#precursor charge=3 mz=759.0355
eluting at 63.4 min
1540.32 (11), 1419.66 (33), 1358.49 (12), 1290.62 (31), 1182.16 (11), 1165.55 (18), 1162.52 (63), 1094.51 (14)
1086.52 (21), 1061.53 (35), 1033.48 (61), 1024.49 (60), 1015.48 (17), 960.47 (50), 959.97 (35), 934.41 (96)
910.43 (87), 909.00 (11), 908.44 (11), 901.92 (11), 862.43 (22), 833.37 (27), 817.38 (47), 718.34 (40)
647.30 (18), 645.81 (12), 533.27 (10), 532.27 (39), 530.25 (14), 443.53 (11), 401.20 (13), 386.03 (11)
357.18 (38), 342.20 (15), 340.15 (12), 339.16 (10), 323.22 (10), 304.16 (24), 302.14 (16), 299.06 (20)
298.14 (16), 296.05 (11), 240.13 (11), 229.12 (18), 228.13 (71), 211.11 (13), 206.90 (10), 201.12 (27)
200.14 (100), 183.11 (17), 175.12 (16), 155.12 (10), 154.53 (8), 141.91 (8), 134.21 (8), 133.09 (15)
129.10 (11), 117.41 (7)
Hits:
1. NLEVSVDVEKEVTDADVEER [99%]
Modifications: none
Elemental formula: C94H155N25O40
Calculated monoisotopic mass: 2274.0863 Da
Bond coverage: 15 of 19
From protein: Trigger factor (tig, Q97SG9)
Protein positions: 123-142
Organism: Streptococcus pneumoniae
Stretches of unproven order: N1-L2, S5-V6, D7-V8, V17-E18
Annotated peaks: 200.14 (a2); 934.41 (y8); 910.43 (y16^2); 228.13 (b2); 1162.52 (y10); 1033.48 (y9); 1024.49 (y18^2); 960.47 (y17^2 M+1); 817.38 (y14^2); 718.34 (y6); 532.27 (y4); 357.18 (b3); 959.97 (y17^2); 1419.66 (y12); 1290.62 (y11); 201.12 (internal VT); 833.37 (y7); 304.16 (y2); 647.30 (y5); 229.12 (internal EV); 183.11 (internal VT-18); 1015.48 (y9-18); 175.12 (y1); 302.14 (internal SVD); 342.20 (internal LEV); 211.11 (b2-17); 401.20 (internal VSVD); 340.15 (b3-17); 645.81 (y11^2); 901.92 (y16-17^2)

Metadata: This sample is of Streptococcus pneumoniae origin. Conditions of this sample: strain: CCUG 17113; material: intact cells (surface-shaved peptides); medium: Columbia agar with 5% horse blood; time: 18 h (stationary phase); extract: trypsin surface shaving; method: Orbitrap Fusion Lumos, DDA. Protein digestion was performed with trypsin.